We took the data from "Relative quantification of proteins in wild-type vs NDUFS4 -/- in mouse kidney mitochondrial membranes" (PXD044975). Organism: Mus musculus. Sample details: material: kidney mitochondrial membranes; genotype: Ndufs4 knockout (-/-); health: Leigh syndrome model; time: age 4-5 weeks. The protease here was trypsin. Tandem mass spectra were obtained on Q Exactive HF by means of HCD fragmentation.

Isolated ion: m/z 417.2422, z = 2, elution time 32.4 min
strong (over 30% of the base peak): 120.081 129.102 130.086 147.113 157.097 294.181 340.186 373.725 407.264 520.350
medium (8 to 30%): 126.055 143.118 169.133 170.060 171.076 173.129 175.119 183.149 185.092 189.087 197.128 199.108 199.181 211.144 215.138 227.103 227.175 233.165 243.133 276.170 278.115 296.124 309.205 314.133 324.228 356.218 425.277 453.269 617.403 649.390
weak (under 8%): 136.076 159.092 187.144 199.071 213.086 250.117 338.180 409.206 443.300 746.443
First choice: ESPLLFK (0.45); or SPELIFK (0.40)
The evidence is split between these peptides.
Measured neutral mass: 832.470 Da
Peak assignments under the best match:
imm F: 120.081
y1-H2O: 129.102
y1-NH3: 130.086
y1: 147.113
a2: 189.087
b2-H2O: 199.071
y2-H2O: 276.170
y2: 294.181
b3-H2O: 296.124
y5^2: 309.205
b3: 314.133
internal PLL: 324.228
y3: 407.264
b4-H2O: 409.206
y4: 520.350
y5: 617.403